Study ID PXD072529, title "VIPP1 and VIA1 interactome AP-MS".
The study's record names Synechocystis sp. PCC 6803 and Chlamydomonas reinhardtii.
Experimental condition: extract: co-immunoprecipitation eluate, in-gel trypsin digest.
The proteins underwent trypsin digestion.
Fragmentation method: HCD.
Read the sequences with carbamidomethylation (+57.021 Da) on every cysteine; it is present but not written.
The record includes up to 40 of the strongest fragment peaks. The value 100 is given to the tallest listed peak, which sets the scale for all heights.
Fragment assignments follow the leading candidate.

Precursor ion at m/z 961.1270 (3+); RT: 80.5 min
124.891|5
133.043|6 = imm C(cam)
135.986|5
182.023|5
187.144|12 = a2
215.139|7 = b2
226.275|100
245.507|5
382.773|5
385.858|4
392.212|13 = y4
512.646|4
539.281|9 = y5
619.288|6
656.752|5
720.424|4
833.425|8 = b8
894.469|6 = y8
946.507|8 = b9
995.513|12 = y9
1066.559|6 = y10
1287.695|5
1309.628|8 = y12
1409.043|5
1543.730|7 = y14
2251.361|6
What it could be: {"TIPAHNQAITCMAYDQATNQLFTGSK": "90%"}
Modifications: only the fixed ones
Elemental formula: C123H193N35O41S2
Calculated mass: 2880.3535 Da
Precursor error: +2.0 ppm
Bond coverage: 10 of 25
Protein match: Uncharacterized protein (CHLRE_12g510150v5, A0A2K3D2L8)
Protein's organism: Chlamydomonas reinhardtii